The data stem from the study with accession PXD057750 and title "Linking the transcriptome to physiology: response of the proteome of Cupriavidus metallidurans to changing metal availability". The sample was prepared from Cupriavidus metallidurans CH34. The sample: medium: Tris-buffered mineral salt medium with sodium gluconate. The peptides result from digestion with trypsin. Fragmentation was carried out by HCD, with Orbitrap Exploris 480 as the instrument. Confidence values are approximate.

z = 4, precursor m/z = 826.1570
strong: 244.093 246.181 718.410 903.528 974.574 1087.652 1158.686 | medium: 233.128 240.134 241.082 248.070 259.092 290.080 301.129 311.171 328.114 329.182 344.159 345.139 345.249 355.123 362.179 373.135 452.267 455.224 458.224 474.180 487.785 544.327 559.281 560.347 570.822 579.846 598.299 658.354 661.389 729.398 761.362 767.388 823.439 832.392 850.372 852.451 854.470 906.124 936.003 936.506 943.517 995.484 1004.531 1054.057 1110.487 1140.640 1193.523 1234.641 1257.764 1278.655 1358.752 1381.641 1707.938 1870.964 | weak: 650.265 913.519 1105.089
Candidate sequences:
* LTNEEC[Carbamidomethyl]SPYTVHYAYDTVALAK[Carbamidomethyl]GTGSAVVK | 0.90
Calculated mass: 3300.5973 Da; Matched intensity: 74%; Backbone bonds with an ion: 18 of 29; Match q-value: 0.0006; Source protein: ABC-type transporter, periplasmic component (Rmet_3518, Q1LHI6); Residues: 134-163
Matched peaks: 241.082 [int. EE-H2O], 244.093 [int. NE], 246.181 [y2], 248.070 [int. C[Carbamidomethyl]S], 259.092 [int. EE], 290.080 [int. EC[Carbamidomethyl]], 301.129 [int. HY], 311.171 [b3-H2O], 329.182 [b3], 345.139 [int. TNE], 345.249 [y3], 355.123 [int. NEE-H2O], 373.135 [int. NEE], 452.267 [y9(2+)], 458.224 [b4], 487.785 [y10(2+)], 544.327 [y11(2+)], 560.347 [y6], 579.846 [y12(2+)], 598.299 [int. PYTVH], 661.389 [y7], 718.410 [y8], 761.362 [int. PYTVHY], 823.439 [y23(3+)], 852.451 [y24(3+)], 854.470 [y17(2+)], 903.528 [y9], 936.003 [y18(2+)], 936.506 [y18(2+) M+1], 974.574 [y10], 1004.531 [y19(2+)], 1054.057 [y20(2+)], 1087.652 [y11], 1158.686 [y12], 1234.641 [y23(2+)], 1257.764 [y13], 1707.938 [y17]